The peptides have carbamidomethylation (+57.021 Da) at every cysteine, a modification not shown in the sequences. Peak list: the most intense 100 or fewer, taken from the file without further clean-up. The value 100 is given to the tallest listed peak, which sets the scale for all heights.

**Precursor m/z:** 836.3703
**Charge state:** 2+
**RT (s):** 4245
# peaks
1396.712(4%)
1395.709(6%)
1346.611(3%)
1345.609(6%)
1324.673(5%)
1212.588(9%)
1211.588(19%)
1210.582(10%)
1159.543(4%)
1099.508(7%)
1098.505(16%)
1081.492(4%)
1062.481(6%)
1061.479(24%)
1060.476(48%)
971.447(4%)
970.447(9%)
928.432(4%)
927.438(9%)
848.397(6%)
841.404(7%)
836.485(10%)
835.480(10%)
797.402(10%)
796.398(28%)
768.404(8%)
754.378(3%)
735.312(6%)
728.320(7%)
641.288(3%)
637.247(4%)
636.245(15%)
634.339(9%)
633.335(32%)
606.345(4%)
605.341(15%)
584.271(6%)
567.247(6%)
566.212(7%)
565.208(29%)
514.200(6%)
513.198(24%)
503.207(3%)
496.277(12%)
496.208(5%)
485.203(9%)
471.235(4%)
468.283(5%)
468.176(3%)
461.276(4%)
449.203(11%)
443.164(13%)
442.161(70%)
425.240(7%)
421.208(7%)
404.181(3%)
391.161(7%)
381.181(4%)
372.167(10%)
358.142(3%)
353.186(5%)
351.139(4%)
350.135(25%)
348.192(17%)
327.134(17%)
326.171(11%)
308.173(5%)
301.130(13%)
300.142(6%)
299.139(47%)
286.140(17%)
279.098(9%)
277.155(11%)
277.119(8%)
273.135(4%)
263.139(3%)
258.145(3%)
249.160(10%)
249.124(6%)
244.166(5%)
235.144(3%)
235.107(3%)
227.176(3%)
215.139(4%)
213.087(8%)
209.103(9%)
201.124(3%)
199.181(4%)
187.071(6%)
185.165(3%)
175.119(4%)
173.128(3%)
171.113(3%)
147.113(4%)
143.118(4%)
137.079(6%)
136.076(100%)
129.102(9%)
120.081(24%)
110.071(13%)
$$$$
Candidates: {"YYDAVPDIVAHYMD": "99%"}
Calculated monoisotopic mass: 1670.7287 Da
Bonds covered: 8 of 13
Neutral mass: 1670.726 Da
Specificity: one end was not made by the enzyme
Residues the ladder does not order: P6-D7, H11-D14
Marked peaks:
y4: 565.208
y5: 636.245
y6: 735.312
y7: 848.397
y9: 1060.476
y10: 1159.543
y12: 1345.609
b2: 327.134
b3: 442.161
b4: 513.198
a2: 299.139
a4: 485.203
internal AV-28: 143.118
internal AV: 171.113
internal DA: 187.071
internal AH: 209.103
internal PD: 213.087
internal HY-28: 273.135
internal YD: 279.098
internal DAV: 286.140
internal HY: 301.130
internal VAH: 308.173
internal PDI: 326.171
internal YDA: 350.135
internal AHY: 372.167
internal VPDI: 425.240
internal YDAV: 449.203
internal VAHY: 471.235
internal PDIVA: 496.277
internal AHYM: 503.207
internal PDIVAH: 633.335
imm(H): 110.071
imm(Y): 136.076
imm(Y) isotope: 137.079
a2 isotope: 300.142
internal YDA isotope: 351.139
b3 isotope: 443.164
b4 isotope: 514.200
y4 isotope: 566.212
internal PDIVAH isotope: 634.339
y5 isotope: 637.247
y9 isotope: 1061.479
y9 2nd isotope: 1062.481
y12 isotope: 1346.611

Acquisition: For digestion, trypsin was used. Acquisition details: instrument Orbitrap Exploris 480, fragmentation HCD.